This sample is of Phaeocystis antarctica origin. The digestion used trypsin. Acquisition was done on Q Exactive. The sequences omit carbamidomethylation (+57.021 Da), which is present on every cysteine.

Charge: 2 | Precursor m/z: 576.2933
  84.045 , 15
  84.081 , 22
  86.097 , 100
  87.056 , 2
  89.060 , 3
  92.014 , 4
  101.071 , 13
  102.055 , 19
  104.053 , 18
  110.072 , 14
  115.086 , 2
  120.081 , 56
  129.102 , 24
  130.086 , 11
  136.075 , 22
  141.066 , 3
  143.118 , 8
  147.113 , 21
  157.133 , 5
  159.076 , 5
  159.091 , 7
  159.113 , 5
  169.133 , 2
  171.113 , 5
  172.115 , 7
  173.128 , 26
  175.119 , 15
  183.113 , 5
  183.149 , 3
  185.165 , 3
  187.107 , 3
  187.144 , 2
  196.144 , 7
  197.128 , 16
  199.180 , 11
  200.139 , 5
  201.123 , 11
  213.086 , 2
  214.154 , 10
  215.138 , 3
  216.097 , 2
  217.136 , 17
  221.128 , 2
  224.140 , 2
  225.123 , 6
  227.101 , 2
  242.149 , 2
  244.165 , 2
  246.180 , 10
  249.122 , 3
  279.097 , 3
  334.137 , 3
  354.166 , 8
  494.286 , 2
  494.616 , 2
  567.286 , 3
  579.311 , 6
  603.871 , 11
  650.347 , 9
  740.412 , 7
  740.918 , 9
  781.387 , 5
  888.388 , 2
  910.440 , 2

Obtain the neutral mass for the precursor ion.
1150.572 Da, from (m/z − 1.00728) × 2.

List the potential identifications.
QLEMAGFEVK
Assignment confidence: secure

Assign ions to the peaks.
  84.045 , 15 E-H2O immonium
  84.081 , 22 K-NH3 immonium
  86.097 , 100 L/I immonium
  87.056 , 2 none
  89.060 , 3 none
  92.014 , 4 none
  101.071 , 13 a1+
  102.055 , 19 E immonium
  104.053 , 18 M immonium
  110.072 , 14 none
  115.086 , 2 none
  120.081 , 56 F immonium
  129.102 , 24 y1-H2O+
  130.086 , 11 y1-NH3+
  136.075 , 22 none
  141.066 , 3 none
  143.118 , 8 none
  147.113 , 21 y1+
  157.133 , 5 none
  159.076 , 5 none
  159.091 , 7 none
  159.113 , 5 none
  169.133 , 2 none
  171.113 , 5 none
  172.115 , 7 none
  173.128 , 26 none
  175.119 , 15 none
  183.113 , 5 none
  183.149 , 3 none
  185.165 , 3 none
  187.107 , 3 none
  187.144 , 2 none
  196.144 , 7 none
  197.128 , 16 none
  199.180 , 11 none
  200.139 , 5 none
  201.123 , 11 none
  213.086 , 2 none
  214.154 , 10 a2+
  215.138 , 3 none
  216.097 , 2 none
  217.136 , 17 none
  221.128 , 2 none
  224.140 , 2 b2-H2O+
  225.123 , 6 b2-NH3+
  227.101 , 2 none
  242.149 , 2 b2+
  244.165 , 2 none
  246.180 , 10 y2+
  249.122 , 3 none
  279.097 , 3 none
  334.137 , 3 int(GFE)
  354.166 , 8 b3-NH3+
  494.286 , 2 none
  494.616 , 2 none
  567.286 , 3 p-H2O++
  579.311 , 6 y5+
  603.871 , 11 none
  650.347 , 9 y6+
  740.412 , 7 none
  740.918 , 9 none
  781.387 , 5 y7+
  888.388 , 2 b8-H2O+
  910.440 , 2 y8+

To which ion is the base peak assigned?
The ion L/I immonium accounts for m/z 86.097: the immonium ion of leucine or isoleucine.

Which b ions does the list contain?
b2.

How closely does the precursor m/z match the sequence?
A theoretical m/z of 576.2919 puts the error at +2.4 ppm.